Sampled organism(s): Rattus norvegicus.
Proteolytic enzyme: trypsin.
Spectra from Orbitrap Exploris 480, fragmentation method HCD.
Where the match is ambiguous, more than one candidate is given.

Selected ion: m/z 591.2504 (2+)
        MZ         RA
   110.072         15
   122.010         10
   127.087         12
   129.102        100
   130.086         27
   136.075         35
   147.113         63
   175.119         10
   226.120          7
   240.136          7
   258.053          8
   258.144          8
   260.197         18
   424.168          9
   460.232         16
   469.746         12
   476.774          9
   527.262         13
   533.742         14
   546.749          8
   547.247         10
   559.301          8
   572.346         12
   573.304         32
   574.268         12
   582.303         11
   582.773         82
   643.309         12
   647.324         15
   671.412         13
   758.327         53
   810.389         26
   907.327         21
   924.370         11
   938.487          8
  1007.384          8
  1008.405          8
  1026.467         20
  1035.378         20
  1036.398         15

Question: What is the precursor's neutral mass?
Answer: It comes to 1180.486 Da, via (m/z − 1.00728) × 2.

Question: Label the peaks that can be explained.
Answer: 147.113 y(1) +K, 424.168 y(3) +C(+45.99)Q, 533.742 y(8)++, 643.309 b(5), 758.327 b(6) +D, 907.327 b(7) +C(+45.99), 1035.378 b(8) +Q, 129.102 y(1)-H2O, 130.086 y(1)-NH3, 258.144 y(2)-NH3

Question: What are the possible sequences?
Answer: DRIEEDC(+45.99)QK
Match confidence: almost certain

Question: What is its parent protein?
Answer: Myeloid differentiation primary response protein MyD88 (Myd88, Q6Y1S1), residues 107 to 115.

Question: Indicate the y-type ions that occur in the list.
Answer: y1, y3 and y8.

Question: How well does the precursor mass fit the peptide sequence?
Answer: Referenced to the computed m/z of 591.2499, the error is +0.8 ppm.

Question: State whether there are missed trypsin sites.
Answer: Cleavage did not occur after R2; the total is 1.